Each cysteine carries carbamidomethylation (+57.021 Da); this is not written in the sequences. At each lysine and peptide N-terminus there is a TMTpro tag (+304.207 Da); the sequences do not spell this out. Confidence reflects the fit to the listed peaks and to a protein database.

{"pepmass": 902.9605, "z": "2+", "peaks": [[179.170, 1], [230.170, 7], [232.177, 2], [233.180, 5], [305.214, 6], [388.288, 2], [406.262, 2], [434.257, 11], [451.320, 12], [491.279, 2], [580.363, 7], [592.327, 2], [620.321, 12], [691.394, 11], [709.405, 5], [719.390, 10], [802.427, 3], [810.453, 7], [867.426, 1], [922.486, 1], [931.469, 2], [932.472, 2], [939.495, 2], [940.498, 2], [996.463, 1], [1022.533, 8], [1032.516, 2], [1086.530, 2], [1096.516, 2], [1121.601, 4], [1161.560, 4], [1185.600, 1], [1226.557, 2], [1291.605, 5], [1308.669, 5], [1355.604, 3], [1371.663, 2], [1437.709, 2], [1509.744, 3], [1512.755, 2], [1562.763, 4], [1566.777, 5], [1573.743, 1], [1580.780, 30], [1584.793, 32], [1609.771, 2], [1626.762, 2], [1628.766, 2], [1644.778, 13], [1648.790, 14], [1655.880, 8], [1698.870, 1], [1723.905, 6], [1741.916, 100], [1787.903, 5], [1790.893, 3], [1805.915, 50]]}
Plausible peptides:
  EGEVM(ox)ETEEK | very strong, 99%
PTMs: oxidation on M5
Elemental formula: C63[13C]14H127N13[15N]4O29S
Calculated monoisotopic mass: 1803.9057 Da
Precursor mass error: +0.4 ppm
Intensity explained: 27%
Bonds covered: 9 of 9
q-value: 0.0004
Source protein: 26S proteasome non-ATPase regulatory subunit 1 (PSMD1, A0A9F2WG93)
Species: Python bivittatus
Measured neutral mass: 1803.906 Da
Peak labels: intact tag at 305.21, a1 at 406.26, b1 at 434.26, y1 at 451.32, b2 at 491.28, y2 at 580.36, a3 at 592.33, b3 at 620.32, y3-H2O at 691.39, y3 at 709.41, b4 at 719.39, b5-CH4SO at 802.43, y4 at 810.45, b6-CH4SO at 931.47, b6-CH4SO+i at 932.47, y5 at 939.50, y6-CH4SO at 1022.53, b7-CH4SO at 1032.52, y6 at 1086.53, b7 at 1096.52, y7-CH4SO at 1121.60, b8-CH4SO at 1161.56, y7 at 1185.60, y9 at 1371.66

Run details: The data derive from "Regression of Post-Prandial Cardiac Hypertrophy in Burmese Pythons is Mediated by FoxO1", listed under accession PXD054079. The material is from Python bivittatus. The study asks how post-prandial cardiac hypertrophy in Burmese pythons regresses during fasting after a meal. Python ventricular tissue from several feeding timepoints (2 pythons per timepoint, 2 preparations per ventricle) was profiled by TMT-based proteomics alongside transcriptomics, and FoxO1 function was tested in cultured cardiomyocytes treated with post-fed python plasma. The sample: material: heart ventricle tissue; mixed: pooled feeding timepoints (TMT multiplex). The proteins had been digested by trypsin. MS instrument: Q Exactive HF-X. Fragment peaks have been charge-reduced to 1+ wherever their charge could be determined.